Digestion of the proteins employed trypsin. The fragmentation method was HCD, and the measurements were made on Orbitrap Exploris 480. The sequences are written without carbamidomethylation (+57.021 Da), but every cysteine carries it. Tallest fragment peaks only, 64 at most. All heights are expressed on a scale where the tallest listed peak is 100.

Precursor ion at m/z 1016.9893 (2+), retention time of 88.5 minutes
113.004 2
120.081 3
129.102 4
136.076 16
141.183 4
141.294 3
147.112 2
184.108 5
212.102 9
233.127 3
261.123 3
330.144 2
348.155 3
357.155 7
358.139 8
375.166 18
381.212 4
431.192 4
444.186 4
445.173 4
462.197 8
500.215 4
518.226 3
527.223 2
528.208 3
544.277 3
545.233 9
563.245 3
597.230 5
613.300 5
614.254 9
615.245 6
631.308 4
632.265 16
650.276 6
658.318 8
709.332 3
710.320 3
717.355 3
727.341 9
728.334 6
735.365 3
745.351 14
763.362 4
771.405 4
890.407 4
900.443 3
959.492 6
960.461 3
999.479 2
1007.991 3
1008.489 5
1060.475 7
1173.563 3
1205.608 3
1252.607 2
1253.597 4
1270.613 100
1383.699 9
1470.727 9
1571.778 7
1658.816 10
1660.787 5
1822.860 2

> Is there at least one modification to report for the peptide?
None.

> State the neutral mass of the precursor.
2031.964 Da; that is (m/z − 1.00728) times 2.

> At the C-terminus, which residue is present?
K = lysine.

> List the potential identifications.
NPYSTSIPICEINYSFK (confidence 99%)

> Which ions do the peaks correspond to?
120.081 is immonium F; 129.102 is y1-18; 136.076 is immonium Y; 147.112 is y1; 184.108 is a2; 212.102 is b2; 233.127 is PY-28 internal; 261.123 is PY internal; 330.144 is PYS-18 internal; 348.155 is PYS internal; 357.155 is b3-18; 358.139 is b3-17; 375.166 is b3; 381.212 is y3; 444.186 is b4-18; 445.173 is b4-17; 462.197 is b4; 500.215 is PICE internal; 544.277 is y4; 545.233 is b5-18; 563.245 is b5; 613.300 is PICEI internal; 632.265 is b6-18; 650.276 is b6; 658.318 is y5; 727.341 is PICEIN internal; 735.365 is a7; 745.351 is b7-18; 763.362 is b7; 771.405 is y6; 900.443 is y7; 1060.475 is y8; 1173.563 is y9; 1252.607 is y10-18; 1270.613 is y10; 1383.699 is y11; 1470.727 is y12; 1571.778 is y13; 1658.816 is y14

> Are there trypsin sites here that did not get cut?
No.

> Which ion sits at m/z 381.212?
What appears at m/z 381.212 is y3, namely the last 3 residues (SFK), charge 1+.

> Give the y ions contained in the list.
y1, y3, y4, y5, y6, y7, y8, y9, y10, y11, y12, y13 and y14.